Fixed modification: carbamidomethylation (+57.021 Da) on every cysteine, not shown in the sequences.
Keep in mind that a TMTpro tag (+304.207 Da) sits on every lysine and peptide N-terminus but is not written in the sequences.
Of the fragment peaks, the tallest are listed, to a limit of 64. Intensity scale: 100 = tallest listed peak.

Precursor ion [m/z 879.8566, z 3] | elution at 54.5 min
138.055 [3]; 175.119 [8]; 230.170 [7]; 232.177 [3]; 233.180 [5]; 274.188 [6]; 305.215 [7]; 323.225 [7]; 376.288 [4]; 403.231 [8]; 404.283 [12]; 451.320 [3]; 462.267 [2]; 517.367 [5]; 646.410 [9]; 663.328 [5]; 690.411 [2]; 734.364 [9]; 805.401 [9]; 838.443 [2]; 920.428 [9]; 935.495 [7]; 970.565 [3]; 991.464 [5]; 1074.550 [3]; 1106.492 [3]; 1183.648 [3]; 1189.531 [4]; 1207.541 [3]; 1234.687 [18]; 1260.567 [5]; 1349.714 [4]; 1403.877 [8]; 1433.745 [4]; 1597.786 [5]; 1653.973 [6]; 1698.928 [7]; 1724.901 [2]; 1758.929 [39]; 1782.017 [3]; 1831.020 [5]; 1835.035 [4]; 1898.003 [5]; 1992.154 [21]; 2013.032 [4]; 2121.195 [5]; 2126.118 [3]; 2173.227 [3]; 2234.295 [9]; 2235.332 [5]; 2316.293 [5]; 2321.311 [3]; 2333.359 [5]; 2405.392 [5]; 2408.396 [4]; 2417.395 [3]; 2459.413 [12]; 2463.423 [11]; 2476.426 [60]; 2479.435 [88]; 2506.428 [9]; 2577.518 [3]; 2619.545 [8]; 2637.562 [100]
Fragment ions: 2637.562 = precursor | 1992.154 = y11 | 1234.687 = y7 | 404.283 = b1 | 2234.295 = y13 | 646.410 = b3 | 1403.877 = b7 | 175.119 = y1 | 403.231 = y3 | 305.215 = whole tag | 274.188 = y2 | 517.367 = b2 | 2121.195 = y12 | 2235.332 = b11 | 1349.714 = y8 | 376.288 = a1 | 1782.017 = y9
Candidate sequences:
  VIEPLKDFHKDEVR - very high, 99%
Mods: only the fixed ones | Backbone bonds with an ion: 9 of 13 | Source protein: GMP synthase [glutamine-hydrolyzing] (Gmps, Q4V7C6) | Neutral mass: 2636.548 Da | Residues whose order the peaks leave open: P4-L5, F8-D11

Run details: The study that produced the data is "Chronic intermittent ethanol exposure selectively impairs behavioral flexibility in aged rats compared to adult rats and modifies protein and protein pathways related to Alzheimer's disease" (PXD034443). The biological source of the sample is Rattus norvegicus. Sample conditions: material: hippocampus; time: aged (70 weeks old at start); tmt mix: ethanol gavage and water gavage rats; fraction: 9. The protease here was trypsin. Acquisition was done on Q Exactive HF.